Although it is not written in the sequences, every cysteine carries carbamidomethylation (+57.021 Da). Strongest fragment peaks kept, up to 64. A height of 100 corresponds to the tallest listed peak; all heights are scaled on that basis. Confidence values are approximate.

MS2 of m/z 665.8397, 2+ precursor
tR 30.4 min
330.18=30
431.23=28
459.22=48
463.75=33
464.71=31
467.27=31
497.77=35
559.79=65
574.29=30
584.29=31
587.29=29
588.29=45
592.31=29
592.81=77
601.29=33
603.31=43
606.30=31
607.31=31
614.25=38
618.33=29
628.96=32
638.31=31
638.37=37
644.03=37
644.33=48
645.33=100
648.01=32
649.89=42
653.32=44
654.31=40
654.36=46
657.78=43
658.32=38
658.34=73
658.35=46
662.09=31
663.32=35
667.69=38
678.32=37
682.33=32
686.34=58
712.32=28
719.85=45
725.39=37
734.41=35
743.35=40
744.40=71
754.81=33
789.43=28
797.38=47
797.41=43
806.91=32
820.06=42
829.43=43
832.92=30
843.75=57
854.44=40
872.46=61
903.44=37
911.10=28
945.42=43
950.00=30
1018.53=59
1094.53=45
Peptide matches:
1. FPDVQVAVDANR, fairly confident
Modifications: none
Chemical formula: C58H91N17O19
Precursor mass error: -2.2 ppm
Share of listed intensity explained: 19%
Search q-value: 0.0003
Fragment annotation:
- y5, 574.29
- y6, 645.33
- y7, 744.40
- y8, 872.46
- y11^2, 592.31
- b4, 459.22
- b5, 587.29
- b6, 686.34
- y8-H2O, 854.44
- a4, 431.23

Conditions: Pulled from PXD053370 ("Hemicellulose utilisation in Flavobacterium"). The sample was sourced from Flavobacterium sp. F52. Cultures harvested at mid-late growth, lysed by boiling in LDS buffer, single SDS-PAGE gel band excised, reduced/alkylated, trypsin digested; nanoLC-ESI-MS/MS on Orbitrap Fusion, 60 min gradient, 25 cm column; MaxQuant LFQ. Proteins were subjected to digestion with trypsin. Acquisition instrument: Orbitrap Fusion.